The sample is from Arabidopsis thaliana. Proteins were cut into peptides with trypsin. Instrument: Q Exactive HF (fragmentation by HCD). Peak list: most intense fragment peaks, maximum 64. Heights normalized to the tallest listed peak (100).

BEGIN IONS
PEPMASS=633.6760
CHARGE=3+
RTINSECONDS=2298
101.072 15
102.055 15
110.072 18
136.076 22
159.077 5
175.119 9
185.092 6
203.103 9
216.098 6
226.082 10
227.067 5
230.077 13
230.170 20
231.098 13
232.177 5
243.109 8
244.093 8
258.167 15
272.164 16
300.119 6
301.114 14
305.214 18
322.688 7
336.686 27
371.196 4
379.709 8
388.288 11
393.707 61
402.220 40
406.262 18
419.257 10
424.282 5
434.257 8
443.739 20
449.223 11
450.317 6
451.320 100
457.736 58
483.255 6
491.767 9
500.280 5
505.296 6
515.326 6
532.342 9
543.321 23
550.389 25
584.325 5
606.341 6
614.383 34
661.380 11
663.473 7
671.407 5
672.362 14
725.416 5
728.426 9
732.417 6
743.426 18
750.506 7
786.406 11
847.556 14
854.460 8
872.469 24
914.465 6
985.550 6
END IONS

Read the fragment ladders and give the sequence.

From precursor m/z 633.6760 and charge 3+, the neutral mass comes to 1898.006 Da.

y-ion ladder, read starting at the C-terminus, from H2O plus a proton (19.018):
y1 451.320: +432.302 = K(+304.21)
y2 614.383: +163.063 = Y
y3 743.426: +129.043 = E
y4 872.469: +129.043 = E
y5 985.550: +113.081 = L/I
Going from the last y ion to the whole peptide (MH+): 913.46 = an unassigned stretch

The b ions, taken from the N-terminus, build up from a proton (1.007):
b1 406.262: +405.255 = T with the terminal +304.21
b2 543.321: +137.059 = H
b3 672.362: +129.041 = E
b4 786.406: +114.044 = N
b5 914.465: +128.059 = Q

Matched peptide: (+304.21)-THENQIEEYK(+304.21). Calculated mass: 1898.003 Da. The steps do not tell L from I, so the letters chosen there are not shown by the ladders.

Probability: 0.99
Fragment matches: Imm-Q = 101.072, Imm-E = 102.055, Imm-H = 110.072, Imm-Y = 136.076, internal EN-CO = 216.098, internal EN-H2O = 226.082, internal NQ = 243.109, internal EN = 244.093, b2++ = 272.164, intact tag = 305.214, b3++ = 336.686, b4++ = 393.707, b1 = 406.262, b5-NH3++ = 449.223, y1 = 451.320, b5++ = 457.736, a2 = 515.326, b2 = 543.321, y2 = 614.383, b3 = 672.362, y3-H2O = 725.416, y3 = 743.426, b4 = 786.406, y4-H2O = 854.460, y4 = 872.469, b5 = 914.465, y5 = 985.550